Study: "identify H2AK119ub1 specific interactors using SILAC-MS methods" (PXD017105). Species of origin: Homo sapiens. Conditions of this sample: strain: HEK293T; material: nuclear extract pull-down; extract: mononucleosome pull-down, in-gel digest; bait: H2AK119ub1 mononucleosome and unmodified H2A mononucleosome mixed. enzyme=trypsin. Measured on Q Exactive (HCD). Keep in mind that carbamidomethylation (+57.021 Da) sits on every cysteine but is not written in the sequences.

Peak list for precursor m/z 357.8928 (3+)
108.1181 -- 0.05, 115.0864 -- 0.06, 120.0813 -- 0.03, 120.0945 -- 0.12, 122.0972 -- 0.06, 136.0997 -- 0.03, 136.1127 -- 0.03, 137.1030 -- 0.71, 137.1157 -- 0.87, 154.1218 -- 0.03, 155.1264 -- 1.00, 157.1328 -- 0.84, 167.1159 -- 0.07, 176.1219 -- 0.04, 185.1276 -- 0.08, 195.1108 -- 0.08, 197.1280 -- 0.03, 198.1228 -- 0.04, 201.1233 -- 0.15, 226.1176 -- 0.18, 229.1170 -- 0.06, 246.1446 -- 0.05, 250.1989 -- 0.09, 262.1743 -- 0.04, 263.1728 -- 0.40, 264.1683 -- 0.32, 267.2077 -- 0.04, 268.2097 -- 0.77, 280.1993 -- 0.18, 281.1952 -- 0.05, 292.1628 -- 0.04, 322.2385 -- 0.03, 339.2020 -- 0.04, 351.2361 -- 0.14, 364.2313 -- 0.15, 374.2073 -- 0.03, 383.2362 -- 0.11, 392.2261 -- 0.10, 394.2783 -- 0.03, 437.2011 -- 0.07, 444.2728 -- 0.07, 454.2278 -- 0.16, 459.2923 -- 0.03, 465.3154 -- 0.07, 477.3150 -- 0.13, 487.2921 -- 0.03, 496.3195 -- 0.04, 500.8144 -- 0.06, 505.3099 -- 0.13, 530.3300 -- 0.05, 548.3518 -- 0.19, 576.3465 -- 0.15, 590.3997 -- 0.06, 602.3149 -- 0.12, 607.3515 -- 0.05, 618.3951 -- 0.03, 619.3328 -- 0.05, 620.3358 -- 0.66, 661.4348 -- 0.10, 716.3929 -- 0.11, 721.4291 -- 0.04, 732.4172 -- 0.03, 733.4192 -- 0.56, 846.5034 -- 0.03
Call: AIR(+10.01)PQIDLK(+8.01) (very high)
PTMs: a heavy SILAC label on R3 and a heavy SILAC label on K9
Calculated mass: 1070.6567 Da
Explained intensity: 49%
Backbone bonds with an ion: 7 of 8
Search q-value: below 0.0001
Source protein: DNA-dependent protein kinase catalytic subunit (PRKDC, P78527)
Precursor neutral mass: 1070.657 Da
Stretches of unproven order: P4-Q5
Interpreted peaks: 137.1157 (y1-H2O), 155.1264 (y1), 157.1328 (a2), 167.1159 (b2-H2O), 176.1219 (b3 2+), 185.1276 (b2), 250.1989 (y2-H2O), 268.2097 (y2), 339.2020 (internal PQI), 351.2361 (b3), 383.2362 (y3), 392.2261 (internal R(+10.01)PQ), 444.2728 (y7 2+), 454.2278 (internal PQID), 496.3195 (y4), 500.8144 (y8 2+), 505.3099 (internal IR(+10.01)PQ), 548.3518 (a5), 576.3465 (b5), 607.3515 (y5-NH3), 721.4291 (y6)